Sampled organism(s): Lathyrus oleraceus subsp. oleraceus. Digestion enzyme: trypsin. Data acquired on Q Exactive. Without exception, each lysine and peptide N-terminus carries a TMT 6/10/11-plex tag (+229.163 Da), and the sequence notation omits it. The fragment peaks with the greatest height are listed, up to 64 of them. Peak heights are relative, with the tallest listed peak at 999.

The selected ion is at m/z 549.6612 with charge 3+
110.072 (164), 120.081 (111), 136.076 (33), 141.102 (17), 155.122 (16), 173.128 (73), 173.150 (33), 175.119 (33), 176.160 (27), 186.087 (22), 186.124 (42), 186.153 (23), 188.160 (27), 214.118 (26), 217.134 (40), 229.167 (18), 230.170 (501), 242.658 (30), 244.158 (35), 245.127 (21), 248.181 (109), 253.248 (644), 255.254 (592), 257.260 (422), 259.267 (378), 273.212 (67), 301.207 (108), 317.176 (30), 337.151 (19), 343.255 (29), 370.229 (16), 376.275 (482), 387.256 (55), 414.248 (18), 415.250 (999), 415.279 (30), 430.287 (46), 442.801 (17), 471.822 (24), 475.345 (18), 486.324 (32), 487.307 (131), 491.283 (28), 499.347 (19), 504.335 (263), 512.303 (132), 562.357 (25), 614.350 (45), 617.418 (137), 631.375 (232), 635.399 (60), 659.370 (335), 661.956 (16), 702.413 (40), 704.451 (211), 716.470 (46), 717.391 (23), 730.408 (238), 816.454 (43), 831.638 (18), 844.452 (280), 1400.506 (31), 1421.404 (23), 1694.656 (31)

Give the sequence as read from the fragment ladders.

The precursor m/z of 549.6612 at charge 3+ translates to a neutral mass of 1645.962 Da.

y series from the C-terminal end, starting value H2O + H+ (19.018):
y1 376.275: +357.257 = K(+229.16)
y2 504.335: +128.060 = Q
y3 617.418: +113.083 = L/I
y4 704.451: +87.033 = S
MH+ - last y ion: 942.52 = a gap, not read here

Beginning at a proton (1.007), read the b ions from the N-terminus:
b1 301.207: +300.200 = A with the terminal +229.16
b2 415.250: +114.043 = N
b3 512.303: +97.053 = P
b4 659.370: +147.067 = F
b5 730.408: +71.038 = A
b6 844.452: +114.044 = N

The complement of y 704.451 lies 99.07 from b 844.452: V

The matched sequence, ANPFANVSLQK, has a theoretical mass of 1645.956 Da. Telling L from I takes more than these masses.

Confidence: very high, 99%
Assignments: [(376.275, "y1"), (504.335, "y2"), (617.418, "y3"), (704.451, "y4"), (301.207, "b1"), (415.250, "b2"), (512.303, "b3"), (659.370, "b4"), (730.408, "b5"), (844.452, "b6"), (486.324, "y2-H2O"), (487.307, "y2-NH3"), (244.158, "y2-NH3++"), (273.212, "a1"), (387.256, "a2"), (631.375, "a4"), (702.413, "a5"), (816.454, "a6"), (186.087, "int(AN)"), (186.124, "int(NV-CO)"), (214.118, "int(NV)"), (217.134, "int(PF-CO)"), (245.127, "int(PF)"), (120.081, "imm. F"), (230.170, "cleaved tag")]